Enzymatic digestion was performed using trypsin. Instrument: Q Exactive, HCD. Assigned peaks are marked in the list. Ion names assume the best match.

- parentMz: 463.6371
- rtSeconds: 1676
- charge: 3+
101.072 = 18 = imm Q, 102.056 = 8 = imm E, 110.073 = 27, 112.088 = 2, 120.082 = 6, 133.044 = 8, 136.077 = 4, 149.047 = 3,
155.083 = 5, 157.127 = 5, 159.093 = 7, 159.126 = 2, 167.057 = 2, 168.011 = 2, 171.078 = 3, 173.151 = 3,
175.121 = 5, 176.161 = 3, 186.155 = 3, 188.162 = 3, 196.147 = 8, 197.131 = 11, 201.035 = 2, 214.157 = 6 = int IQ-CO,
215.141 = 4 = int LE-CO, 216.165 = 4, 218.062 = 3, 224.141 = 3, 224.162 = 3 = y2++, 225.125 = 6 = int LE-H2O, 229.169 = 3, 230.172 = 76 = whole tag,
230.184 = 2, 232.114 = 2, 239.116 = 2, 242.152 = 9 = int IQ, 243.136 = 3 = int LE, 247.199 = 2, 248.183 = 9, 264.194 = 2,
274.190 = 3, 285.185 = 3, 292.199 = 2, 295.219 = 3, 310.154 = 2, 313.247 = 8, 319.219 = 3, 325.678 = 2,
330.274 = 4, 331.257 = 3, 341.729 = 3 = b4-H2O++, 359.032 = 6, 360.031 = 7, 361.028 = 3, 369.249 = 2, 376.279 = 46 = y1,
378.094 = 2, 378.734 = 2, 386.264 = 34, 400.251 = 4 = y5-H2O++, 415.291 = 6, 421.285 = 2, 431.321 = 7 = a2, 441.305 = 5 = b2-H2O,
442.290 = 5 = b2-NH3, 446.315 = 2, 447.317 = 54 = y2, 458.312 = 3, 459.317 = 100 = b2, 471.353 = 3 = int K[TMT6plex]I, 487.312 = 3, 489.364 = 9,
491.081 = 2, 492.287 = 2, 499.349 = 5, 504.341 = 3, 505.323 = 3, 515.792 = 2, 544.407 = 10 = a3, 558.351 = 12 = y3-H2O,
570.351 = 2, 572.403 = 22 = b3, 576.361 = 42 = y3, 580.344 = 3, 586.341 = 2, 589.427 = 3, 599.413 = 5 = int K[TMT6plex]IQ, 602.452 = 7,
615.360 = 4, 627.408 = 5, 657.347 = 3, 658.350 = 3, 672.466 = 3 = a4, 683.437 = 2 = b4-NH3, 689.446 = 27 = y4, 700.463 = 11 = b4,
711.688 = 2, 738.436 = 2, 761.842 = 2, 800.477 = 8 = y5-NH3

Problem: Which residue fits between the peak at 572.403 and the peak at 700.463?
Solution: Taking the difference yields 128.060, in agreement with glutamine (Q), residue mass 128.059.

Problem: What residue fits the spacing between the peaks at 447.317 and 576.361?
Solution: Spacing 129.044 -> glutamate (E), residue mass 129.043.

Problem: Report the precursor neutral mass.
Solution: By the relation M = (m/z − 1.00728) × 3, M is 1387.889 Da.

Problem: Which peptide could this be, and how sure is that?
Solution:
- TK[TMT6plex]IQLEAK[TMT6plex]: 0.99

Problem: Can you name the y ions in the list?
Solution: y1, y2, y3 and y4.

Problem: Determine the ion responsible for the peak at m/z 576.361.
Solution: At m/z 576.361: y3, corresponding to the last 3 residues (EAK), charge 1+.

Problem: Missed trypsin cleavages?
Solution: The count is 1, after K2.

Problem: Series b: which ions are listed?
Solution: b2, b3 and b4.